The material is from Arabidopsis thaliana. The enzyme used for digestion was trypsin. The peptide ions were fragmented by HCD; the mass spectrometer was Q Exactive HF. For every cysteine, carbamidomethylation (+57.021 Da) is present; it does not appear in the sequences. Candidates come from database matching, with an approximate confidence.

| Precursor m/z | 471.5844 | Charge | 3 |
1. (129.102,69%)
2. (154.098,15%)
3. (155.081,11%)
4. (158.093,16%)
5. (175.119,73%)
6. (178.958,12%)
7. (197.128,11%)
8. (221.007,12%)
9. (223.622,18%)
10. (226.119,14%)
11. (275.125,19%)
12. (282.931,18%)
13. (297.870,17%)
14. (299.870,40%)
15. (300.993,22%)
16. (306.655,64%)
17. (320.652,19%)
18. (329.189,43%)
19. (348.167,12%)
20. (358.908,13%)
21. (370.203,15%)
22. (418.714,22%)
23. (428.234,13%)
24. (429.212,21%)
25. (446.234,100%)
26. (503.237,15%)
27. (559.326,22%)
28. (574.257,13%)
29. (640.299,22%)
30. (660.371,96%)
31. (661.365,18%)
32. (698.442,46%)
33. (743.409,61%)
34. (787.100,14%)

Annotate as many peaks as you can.
y1 (175.119), y4 (446.234), y4^2 (223.622), y5 (559.326), y6 (660.371), b2 (275.125), b4 (503.237), b5 (640.299), b5^2 (320.652), y1-NH3 (158.093), y4-NH3 (429.212), b3-H2O (370.203), b7-H2O^2 (418.714)

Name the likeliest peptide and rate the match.
HHIDHITIPSSR (99%)